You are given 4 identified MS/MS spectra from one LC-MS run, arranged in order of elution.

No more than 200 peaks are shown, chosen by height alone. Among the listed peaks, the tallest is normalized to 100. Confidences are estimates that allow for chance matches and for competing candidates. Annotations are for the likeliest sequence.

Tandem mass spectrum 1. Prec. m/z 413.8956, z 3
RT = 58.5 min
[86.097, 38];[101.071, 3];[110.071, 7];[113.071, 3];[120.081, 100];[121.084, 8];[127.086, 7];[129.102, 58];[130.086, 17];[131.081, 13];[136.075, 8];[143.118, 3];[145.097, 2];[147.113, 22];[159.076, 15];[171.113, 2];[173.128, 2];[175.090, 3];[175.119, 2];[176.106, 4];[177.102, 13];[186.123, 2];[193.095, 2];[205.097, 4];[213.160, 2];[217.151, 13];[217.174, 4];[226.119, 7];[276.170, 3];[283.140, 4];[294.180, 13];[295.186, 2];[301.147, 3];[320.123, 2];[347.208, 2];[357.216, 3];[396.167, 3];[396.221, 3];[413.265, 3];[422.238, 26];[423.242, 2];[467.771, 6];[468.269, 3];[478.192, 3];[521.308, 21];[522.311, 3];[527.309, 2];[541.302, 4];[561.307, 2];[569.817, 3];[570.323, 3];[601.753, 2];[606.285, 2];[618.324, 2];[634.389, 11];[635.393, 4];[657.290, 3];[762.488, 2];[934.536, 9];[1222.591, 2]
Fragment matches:
| m/z | ion |
|---|---|
| 120.081 | imm F |
| 129.102 | y1-H2O |
| 86.097 | imm L/I |
| 422.238 | y4 |
| 147.113 | y1 |
| 521.308 | y5 |
| 130.086 | y1-NH3 |
| 159.076 | b2 |
| 294.180 | y2 |
| 131.081 | a2 |
| 177.102 | GF-CO internal |
| 634.389 | y6 |
| 934.536 | y9 |
| 121.084 | imm F isotope |
| 467.771 | y9(2+) |
| 635.393 | y6 isotope |
| 205.097 | GF internal |
| 541.302 | y10(2+) |
| 522.311 | y5 isotope |
| 478.192 | b5 |
| 276.170 | y2-H2O |
| 570.323 | y11(2+) isotope |
| 468.269 | y9(2+) isotope |
| 301.147 | GDK internal |
| 569.817 | y11(2+) |
| 295.186 | y2 isotope |
| 606.285 | b6 |
| 320.123 | FGD internal |
| 347.208 | y3-H2O |
| 213.160 | IV internal |
| 762.488 | y7 |
| 561.307 | y11-NH3(2+) |
| 423.242 | y4 isotope |
Top candidate: TGFGDKIVGAFK
Probability correct: 99%
Runners-up: n/a
Mass error: -0.8 ppm
Source protein: RIP metalloprotease (IGS65_009450, A0AAX1K2A9)
Residues whose order the peaks leave open: G4-D5, G9-A10

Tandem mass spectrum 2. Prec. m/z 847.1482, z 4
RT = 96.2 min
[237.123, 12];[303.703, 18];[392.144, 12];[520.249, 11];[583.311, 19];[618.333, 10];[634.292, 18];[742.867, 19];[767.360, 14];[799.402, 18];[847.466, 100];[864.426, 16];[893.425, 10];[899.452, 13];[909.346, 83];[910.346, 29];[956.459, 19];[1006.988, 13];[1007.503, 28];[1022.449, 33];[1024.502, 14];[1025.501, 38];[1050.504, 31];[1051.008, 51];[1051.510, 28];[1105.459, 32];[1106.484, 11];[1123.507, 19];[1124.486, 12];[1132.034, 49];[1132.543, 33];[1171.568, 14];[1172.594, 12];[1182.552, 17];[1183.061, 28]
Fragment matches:
| m/z | ion |
|---|---|
| 909.346 | b7 |
| 1051.008 | y18(2+) isotope |
| 1132.034 | y19(2+) |
| 1022.449 | b8 |
| 1132.543 | y19(2+) isotope |
| 1105.459 | b9-H2O |
| 1050.504 | y18(2+) |
| 910.346 | b7 isotope |
| 1051.510 | y18(2+) 2nd isotope |
| 1183.061 | y20(2+) isotope |
| 956.459 | y16(2+) |
| 742.867 | y12(2+) |
| 1123.507 | y19-NH3(2+) |
| 583.311 | y9(2+) |
| 634.292 | b5 |
| 799.402 | y13(2+) |
| 1182.552 | y20(2+) |
| 1006.988 | y17(2+) |
| 899.452 | y15(2+) |
| 520.249 | b4 |
| 618.333 | y5 |
Top candidate: REAYNC[+57.0215]DITYSTNAEIGFDYLRDNMVVR
Probability correct: 90%
Runners-up: n/a
Mass error: +3.9 ppm
Source protein: Protein translocase subunit SecA (secA, Q8DSF0)
Residues whose order the peaks leave open: R1-Y4, C6-D7, A14-E15, G17-D19, Y20-D23, N24-R28

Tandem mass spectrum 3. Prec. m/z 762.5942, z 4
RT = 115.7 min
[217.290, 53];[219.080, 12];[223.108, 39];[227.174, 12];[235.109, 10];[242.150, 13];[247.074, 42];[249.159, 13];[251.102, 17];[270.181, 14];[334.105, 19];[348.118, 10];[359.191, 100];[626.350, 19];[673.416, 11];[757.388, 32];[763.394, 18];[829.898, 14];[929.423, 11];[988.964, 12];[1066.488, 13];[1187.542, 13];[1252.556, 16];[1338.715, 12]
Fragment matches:
| m/z | ion |
|---|---|
| 359.191 | y3 |
| 247.074 | b2 |
| 223.108 | SY-CO internal |
| 757.388 | y7 |
| 626.350 | y6 |
| 334.105 | b3 |
| 251.102 | SY internal |
| 1252.556 | y11 |
| 270.181 | LVG internal |
| 829.898 | y15(2+) |
| 1066.488 | y10 |
| 219.080 | a2 |
| 227.174 | LL internal |
| 929.423 | y9 |
| 235.109 | FS internal |
Top candidate: MDSYLSDFSDDLLVGHWHGDMPGLPDK
Probability correct: 90%
Runners-up: n/a
Mass error: -0.0 ppm
Source protein: Glutamine amidotransferase domain-containing protein (SMU_1228c, Q8DTU5)
Residues whose order the peaks leave open: M1-D2, Y4-L12, L13-H16, G19-D20, P22-L24, P25-K27

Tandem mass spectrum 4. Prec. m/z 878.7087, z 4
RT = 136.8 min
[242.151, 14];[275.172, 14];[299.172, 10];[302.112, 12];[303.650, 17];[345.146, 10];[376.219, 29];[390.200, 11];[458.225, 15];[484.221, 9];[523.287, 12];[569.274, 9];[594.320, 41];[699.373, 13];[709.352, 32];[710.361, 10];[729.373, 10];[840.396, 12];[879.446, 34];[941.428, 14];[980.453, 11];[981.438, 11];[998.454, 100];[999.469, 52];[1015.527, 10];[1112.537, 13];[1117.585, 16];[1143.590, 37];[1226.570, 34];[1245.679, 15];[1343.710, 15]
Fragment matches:
| m/z | ion |
|---|---|
| 998.454 | y9 |
| 594.320 | y5 |
| 1226.570 | y11 |
| 709.352 | y6 |
| 376.219 | y3 |
| 1245.679 | b11 |
| 458.225 | LSEQ internal |
| 242.151 | QL internal |
| 275.172 | y2 |
| 941.428 | y8 |
| 840.396 | y7 |
| 523.287 | y4 |
| 980.453 | y9-H2O |
| 981.438 | y9-NH3 |
| 710.361 | y6 isotope |
| 299.172 | GLQ internal |
| 729.373 | b7 |
Top candidate: LTNDTALKQFLSEQLLGLQTADIGTMDAFTQK
Probability correct: 90%
Runners-up: n/a
Mass error: +4.0 ppm
Source protein: ATP-dependent helicase/nuclease subunit A (addA, Q8DT76)
Residues whose order the peaks leave open: L1-L7, K8-L11, S12-A21, D22-I23, Q31-K32

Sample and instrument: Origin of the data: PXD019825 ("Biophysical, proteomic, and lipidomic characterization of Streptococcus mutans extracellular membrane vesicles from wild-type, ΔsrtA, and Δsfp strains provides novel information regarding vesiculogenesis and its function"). Organism: Streptococcus mutans serotype C. The sample: material: cytoplasmic membrane; medium: Terleckyj defined medium; genotype: srtA deletion. The peptides result from digestion with trypsin. Note that the instrument was Q Exactive HF.